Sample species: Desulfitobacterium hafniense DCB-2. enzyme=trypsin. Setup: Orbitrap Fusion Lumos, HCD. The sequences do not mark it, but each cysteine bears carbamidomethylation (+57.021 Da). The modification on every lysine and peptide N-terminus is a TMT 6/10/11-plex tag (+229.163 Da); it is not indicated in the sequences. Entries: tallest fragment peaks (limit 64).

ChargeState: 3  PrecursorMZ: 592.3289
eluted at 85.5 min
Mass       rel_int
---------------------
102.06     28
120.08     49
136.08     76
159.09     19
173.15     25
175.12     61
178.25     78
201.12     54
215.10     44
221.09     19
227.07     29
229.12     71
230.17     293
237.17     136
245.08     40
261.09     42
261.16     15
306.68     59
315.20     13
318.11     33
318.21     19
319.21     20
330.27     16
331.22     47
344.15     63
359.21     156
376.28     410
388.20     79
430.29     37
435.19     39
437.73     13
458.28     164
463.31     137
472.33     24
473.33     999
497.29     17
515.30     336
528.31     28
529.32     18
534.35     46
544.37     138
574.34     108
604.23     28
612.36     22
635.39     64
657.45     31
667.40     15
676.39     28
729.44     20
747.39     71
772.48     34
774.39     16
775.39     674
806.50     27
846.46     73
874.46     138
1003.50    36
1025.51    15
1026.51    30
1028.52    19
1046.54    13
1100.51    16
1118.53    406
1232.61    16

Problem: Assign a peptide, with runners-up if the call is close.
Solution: EVGPM[Dioxidation]VEDLAPK (strong, 90%)

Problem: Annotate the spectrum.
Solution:
102.06	imm. E
201.12	internal VE-CO
227.07	internal ED-H2O
229.12	internal VE
230.17	intact tag
237.17	y2++
245.08	internal ED
261.09	internal PM[Dioxidation]
318.11	internal GPM[Dioxidation]
331.22	a1+
344.15	internal VED
359.21	b1+
376.28	y1+
430.29	a2+
458.28	b2+
473.33	y2+
497.29	b3-H2O+
515.30	b3+
544.37	y3+
604.23	internal PM[Dioxidation]VED
612.36	b4+
657.45	y4+
747.39	a5+
772.48	y5+
775.39	b5+
846.46	a6+
874.46	b6+
1003.50	b7+
1100.51	b8-H2O+
1118.53	b8+

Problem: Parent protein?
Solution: Thioredoxin domain protein (Dhaf_0241, B8G0P0), residues 36 to 47.

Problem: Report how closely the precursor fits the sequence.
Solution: Calculation gives m/z 592.3269, hence an error of +3.4 ppm.